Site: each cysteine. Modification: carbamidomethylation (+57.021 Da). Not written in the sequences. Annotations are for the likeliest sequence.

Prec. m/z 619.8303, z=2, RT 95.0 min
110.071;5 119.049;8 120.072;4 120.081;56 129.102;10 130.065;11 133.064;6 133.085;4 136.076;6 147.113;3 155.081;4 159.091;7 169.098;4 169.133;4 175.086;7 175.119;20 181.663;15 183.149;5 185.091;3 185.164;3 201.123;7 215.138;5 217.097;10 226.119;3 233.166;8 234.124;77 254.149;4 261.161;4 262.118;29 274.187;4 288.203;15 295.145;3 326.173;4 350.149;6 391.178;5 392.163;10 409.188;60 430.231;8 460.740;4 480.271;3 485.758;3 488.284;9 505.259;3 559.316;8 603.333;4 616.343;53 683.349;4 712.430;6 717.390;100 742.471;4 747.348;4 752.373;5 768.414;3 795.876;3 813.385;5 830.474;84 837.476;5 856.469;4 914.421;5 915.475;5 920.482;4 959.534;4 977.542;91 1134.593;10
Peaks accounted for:
| m/z | ion |
|---|---|
| 175.119 | y1+ |
| 288.203 | y2+ |
| 488.284 | y4+ |
| 559.316 | y5+ |
| 616.343 | y6+ |
| 717.390 | y7+ |
| 830.474 | y8+ |
| 977.542 | y9+ |
| 262.118 | b2+ |
| 409.188 | b3+ |
| 959.534 | y9-H2O+ |
| 480.271 | y9-H2O++ |
| 391.178 | b3-H2O+ |
| 392.163 | b3-NH3+ |
| 234.124 | a2+ |
| 215.138 | internal LT |
| 233.166 | internal FL-CO |
| 261.161 | internal FL |
| 295.145 | internal FF |
| 120.081 | imm. F |
Rank 1: NFFLTGAAELR
Estimated probability: 0.99
Alternatives: nothing close
Elemental formula: C57H87N15O16
Theoretical neutral mass: 1237.6455 Da
Explained intensity: 73%
Cleavages seen: 8 of 10
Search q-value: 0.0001

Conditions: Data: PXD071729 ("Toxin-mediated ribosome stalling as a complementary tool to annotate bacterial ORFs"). Species of origin: Mycobacterium tuberculosis H37Rv. The protein sample was treated with trypsin for digestion. The instrument in this experiment was Orbitrap Eclipse.